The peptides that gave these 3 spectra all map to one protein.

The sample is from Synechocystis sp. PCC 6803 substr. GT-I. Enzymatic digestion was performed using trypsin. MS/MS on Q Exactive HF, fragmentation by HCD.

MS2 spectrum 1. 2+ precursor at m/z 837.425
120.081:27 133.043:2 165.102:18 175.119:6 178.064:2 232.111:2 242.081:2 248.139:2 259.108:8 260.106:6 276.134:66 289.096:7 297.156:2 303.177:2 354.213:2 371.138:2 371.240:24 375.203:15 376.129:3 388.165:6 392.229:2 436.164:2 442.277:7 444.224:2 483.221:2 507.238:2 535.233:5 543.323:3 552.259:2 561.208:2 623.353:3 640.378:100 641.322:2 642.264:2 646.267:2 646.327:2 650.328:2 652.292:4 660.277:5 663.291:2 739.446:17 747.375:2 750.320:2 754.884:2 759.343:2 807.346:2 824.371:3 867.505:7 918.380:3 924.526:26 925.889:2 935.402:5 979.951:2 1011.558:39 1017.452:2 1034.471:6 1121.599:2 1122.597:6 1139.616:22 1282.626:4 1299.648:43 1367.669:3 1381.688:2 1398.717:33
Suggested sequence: FQVC(+57.02)QSGQVPTAPVR (secure)
What each peak is:
y1: 175.119
y3: 371.240
y4: 442.277
y5: 543.323
y6: 640.378
y7: 739.446
y8: 867.505
y9: 924.526
y10: 1011.558
y11: 1139.616
y12: 1299.648
y12++: 650.328
y13: 1398.717
b2: 276.134
b3: 375.203
b4: 535.233
b5: 663.291
b6: 750.320
b7: 807.346
b8: 935.402
b9: 1034.471
y3-NH3: 354.213
y6-NH3: 623.353
y11-H2O: 1121.599
y11-NH3: 1122.597
y12-NH3: 1282.626
y12-H2O++: 641.322
y13-NH3: 1381.688
y14-H2O++: 754.884
b2-NH3: 259.108
b5-NH3: 646.267
b8-NH3: 918.380
b9-NH3: 1017.452
a2: 248.139
a4: 507.238
internal VC(+57.02)-CO: 232.111
internal VC(+57.02): 260.106
internal C(+57.02)Q: 289.096
internal C(+57.02)QS: 376.129
internal QVC(+57.02): 388.165
imm. F: 120.081
imm. C(cam): 133.043

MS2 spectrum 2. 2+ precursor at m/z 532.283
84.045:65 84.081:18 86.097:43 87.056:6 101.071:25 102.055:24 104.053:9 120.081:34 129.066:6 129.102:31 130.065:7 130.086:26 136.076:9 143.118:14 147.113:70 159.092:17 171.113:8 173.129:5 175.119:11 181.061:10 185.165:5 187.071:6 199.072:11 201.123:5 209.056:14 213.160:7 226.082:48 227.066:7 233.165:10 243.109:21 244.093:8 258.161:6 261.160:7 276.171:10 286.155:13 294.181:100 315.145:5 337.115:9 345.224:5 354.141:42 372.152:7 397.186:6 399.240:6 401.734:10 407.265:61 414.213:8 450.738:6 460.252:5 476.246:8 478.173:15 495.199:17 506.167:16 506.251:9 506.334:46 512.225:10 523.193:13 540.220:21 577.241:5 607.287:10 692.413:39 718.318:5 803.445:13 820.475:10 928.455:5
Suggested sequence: ENQWVIFK (secure)
What each peak is:
y1: 147.113
y2: 294.181
y3: 407.265
y4: 506.334
y5: 692.413
y6: 820.475
b2: 244.093
b3: 372.152
y1-H2O: 129.102
y1-NH3: 130.086
y2-H2O: 276.171
y6-NH3: 803.445
b2-H2O: 226.082
b2-NH3: 227.066
b3-H2O: 354.141
b4-H2O: 540.220
a1: 102.055
internal VI-CO: 185.165
internal VI: 213.160
internal IF-CO: 233.165
internal NQ: 243.109
internal WV-CO: 258.161
internal IF: 261.160
internal WV: 286.155
internal QW: 315.145
internal WVI: 399.240
internal QWV: 414.213
imm. E-H2O: 84.045
imm. K-NH3: 84.081
imm. L/I: 86.097
imm. N: 87.056
imm. Q: 101.071
imm. F: 120.081
imm. W: 159.092

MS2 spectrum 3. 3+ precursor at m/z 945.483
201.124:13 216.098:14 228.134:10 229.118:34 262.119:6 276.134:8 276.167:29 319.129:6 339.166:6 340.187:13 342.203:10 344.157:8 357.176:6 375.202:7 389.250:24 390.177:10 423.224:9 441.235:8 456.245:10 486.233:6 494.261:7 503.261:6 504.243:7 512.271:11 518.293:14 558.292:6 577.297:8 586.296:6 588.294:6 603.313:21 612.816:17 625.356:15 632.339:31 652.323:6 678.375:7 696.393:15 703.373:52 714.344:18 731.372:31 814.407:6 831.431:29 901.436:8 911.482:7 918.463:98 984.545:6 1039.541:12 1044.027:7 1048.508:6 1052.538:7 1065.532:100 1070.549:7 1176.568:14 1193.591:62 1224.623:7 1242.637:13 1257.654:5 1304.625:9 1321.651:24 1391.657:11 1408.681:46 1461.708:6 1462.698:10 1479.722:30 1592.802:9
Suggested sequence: VELNFQPLETALASQQFSQANEITR (secure)
What each peak is:
y2: 276.167
y3: 389.250
y4: 518.293
y5: 632.339
y6: 703.373
y7: 831.431
y8: 918.463
y9: 1065.532
y10: 1193.591
y11: 1321.651
y12: 1408.681
y13: 1479.722
y14: 1592.802
y19++: 1052.538
b2: 229.118
b3: 342.203
b4: 456.245
b5: 603.313
b6: 731.372
b9: 1070.549
b11: 1242.637
y7-NH3: 814.407
y8-NH3: 901.436
y9-NH3: 1048.508
y10-NH3: 1176.568
y10-H2O++: 588.294
y11-NH3: 1304.625
y11-H2O++: 652.323
y12-NH3: 1391.657
y13-H2O: 1461.708
y13-NH3: 1462.698
y19-NH3++: 1044.027
b6-NH3: 714.344
b11-H2O: 1224.623
a2: 201.124
internal SQ: 216.098
internal LN: 228.134
internal NF: 262.119
internal FQ: 276.134
internal ELN-H2O: 339.166
internal PLE: 340.187
internal SQQ: 344.157
internal ELN: 357.176
internal LNF: 375.202
internal NFQ: 390.177
internal PLET: 441.235
internal LNFQ: 503.261
internal ELNF: 504.243
internal PLETA: 512.271
internal PLETAL: 625.356

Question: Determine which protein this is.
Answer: Sll1380 protein (sll1380, P74162).

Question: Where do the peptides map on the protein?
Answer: VELNFQPLETALASQQFSQANEITR (46-70), ENQWVIFK (150-157), FQVCQSGQVPTAPVR (194-208).

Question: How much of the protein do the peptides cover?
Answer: Covered: 48 of 214 residues = 22%.